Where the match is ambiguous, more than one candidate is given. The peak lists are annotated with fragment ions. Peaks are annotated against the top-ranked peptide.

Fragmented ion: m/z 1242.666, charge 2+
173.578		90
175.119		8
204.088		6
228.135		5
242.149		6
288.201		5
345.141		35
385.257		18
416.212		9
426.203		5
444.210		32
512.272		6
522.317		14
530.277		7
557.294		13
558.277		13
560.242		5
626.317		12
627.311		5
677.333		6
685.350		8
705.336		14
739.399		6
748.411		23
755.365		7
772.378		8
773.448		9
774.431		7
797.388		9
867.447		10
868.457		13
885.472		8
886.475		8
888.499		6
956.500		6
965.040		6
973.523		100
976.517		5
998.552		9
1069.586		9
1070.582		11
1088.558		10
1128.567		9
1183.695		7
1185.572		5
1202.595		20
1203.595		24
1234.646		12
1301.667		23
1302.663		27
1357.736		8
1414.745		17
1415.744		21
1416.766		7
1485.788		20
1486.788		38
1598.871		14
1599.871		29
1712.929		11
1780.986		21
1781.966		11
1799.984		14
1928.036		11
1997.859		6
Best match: none found

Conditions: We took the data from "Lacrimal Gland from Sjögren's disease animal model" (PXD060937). Sample organism: Mus musculus. Sample details: material: lacrimal gland; strain: NOR/LtJ (NOD-derived); health: Sjögren's disease model (dry eye); time: 38 weeks of age; extract: urea lysate, S-Trap tryptic digest. The digesting enzyme was trypsin. Measured on Orbitrap Fusion ETD (HCD).